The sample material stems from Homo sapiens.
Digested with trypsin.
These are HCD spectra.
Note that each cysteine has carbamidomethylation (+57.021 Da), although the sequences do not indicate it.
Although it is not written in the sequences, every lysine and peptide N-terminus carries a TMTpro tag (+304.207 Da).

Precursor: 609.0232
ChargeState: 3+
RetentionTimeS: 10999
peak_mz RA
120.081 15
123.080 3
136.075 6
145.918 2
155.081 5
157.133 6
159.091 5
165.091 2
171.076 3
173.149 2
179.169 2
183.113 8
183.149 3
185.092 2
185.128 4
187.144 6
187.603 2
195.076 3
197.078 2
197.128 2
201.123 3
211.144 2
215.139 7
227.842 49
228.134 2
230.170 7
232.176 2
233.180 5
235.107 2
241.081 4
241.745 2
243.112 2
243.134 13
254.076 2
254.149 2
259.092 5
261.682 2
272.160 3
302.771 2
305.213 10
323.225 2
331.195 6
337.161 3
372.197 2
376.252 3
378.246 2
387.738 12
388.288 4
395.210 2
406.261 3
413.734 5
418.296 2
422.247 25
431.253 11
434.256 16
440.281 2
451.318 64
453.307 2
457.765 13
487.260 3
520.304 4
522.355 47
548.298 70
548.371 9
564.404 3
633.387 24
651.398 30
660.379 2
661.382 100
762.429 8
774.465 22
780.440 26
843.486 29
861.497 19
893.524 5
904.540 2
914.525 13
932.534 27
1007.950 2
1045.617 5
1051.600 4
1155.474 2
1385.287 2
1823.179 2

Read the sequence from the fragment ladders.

The precursor, m/z 609.0232 with charge state 3+, has neutral mass 1824.048 Da.

y ladder, starting at 19.018 for water plus a proton, read from the C-terminus:
y1 451.318: +432.300 = K(+304.21)
y2 522.355: +71.037 = A
y3 651.398: +129.043 = E
y4 780.440: +129.042 = E
y5 893.524: +113.084 = L/I
y7 1051.600: +158.076 = a gap that could be A + S, or G + T
End of the y ladder to MH+: 773.46 = an unread stretch

From a start of one proton (1.007), the b ions read from the N-terminal end:
b1 434.256: +433.249 = E with the terminal +304.21
b2 548.298: +114.042 = N
b3 661.382: +113.084 = L/I
b4 774.465: +113.083 = L/I
b5 861.497: +87.032 = S
b6 932.534: +71.037 = A
b7 1045.617: +113.083 = L/I

Peptide: ENLISALEEAK | calculated mass: 1824.049 Da. The steps do not tell L from I, so the letters chosen there are not shown by the ladders.

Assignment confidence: 99%
Peaks accounted for: 661.382 is b3 | 548.298 is b2 | 451.318 is y1 | 522.355 is y2 | 651.398 is y3 | 843.486 is b5-H2O | 932.534 is b6 | 780.440 is y4 | 633.387 is a3 | 774.465 is b4 | 861.497 is b5 | 434.256 is b1 | 243.134 is int(LE) | 914.525 is b6-H2O | 305.213 is intact tag | 762.429 is y4-H2O | 183.113 is int(IS-H2O) | 215.139 is int(LE-CO) | 157.133 is int(AL-CO) | 893.524 is y5 | 1045.617 is b7 | 259.092 is int(EE) | 241.081 is int(EE-H2O) | 185.128 is int(AL) | 1051.600 is y7 | 520.304 is a2 | 201.123 is int(IS) | 272.160 is int(ISA) | 406.261 is a1 | 254.149 is int(ISA-H2O) | 261.682 is y2^2 | 904.540 is a6 | 228.134 is int(NL)